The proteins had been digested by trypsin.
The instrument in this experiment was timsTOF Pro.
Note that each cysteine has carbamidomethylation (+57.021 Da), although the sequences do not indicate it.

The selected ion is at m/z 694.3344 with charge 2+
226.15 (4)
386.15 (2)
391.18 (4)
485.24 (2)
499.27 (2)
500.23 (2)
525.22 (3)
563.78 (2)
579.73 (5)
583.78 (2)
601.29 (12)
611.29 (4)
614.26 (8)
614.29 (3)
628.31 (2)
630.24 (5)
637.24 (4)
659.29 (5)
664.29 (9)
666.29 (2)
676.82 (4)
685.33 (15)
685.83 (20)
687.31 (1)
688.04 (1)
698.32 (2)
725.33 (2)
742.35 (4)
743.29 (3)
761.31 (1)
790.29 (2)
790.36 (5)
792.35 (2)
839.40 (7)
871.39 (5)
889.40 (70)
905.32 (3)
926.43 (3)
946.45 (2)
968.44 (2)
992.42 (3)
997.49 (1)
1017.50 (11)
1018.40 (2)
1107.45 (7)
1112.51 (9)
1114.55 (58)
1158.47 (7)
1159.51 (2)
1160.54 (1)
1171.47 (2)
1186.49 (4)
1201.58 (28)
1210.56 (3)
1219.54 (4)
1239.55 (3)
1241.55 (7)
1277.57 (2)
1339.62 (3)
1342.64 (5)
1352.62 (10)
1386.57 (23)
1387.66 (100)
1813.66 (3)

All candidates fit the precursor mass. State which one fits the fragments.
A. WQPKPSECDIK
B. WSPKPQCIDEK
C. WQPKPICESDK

Chosen: B (WSPKPQCIDEK). Looking at matched b and y ions, we get 4 for A, 11 for B and 4 for C.

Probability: 0.99
Annotated peaks:
226.15	PK internal
391.18	y3
601.29	y10(2+)
611.29	PKPQC internal
664.29	y5
685.33	prec-H2O(2+)
685.83	prec-H2O(2+) 13C
792.35	y6
871.39	y7-H2O
889.40	y7
997.49	b8
1017.50	y8
1112.51	b9
1114.55	y9
1201.58	y10
1241.55	b10
1387.66	prec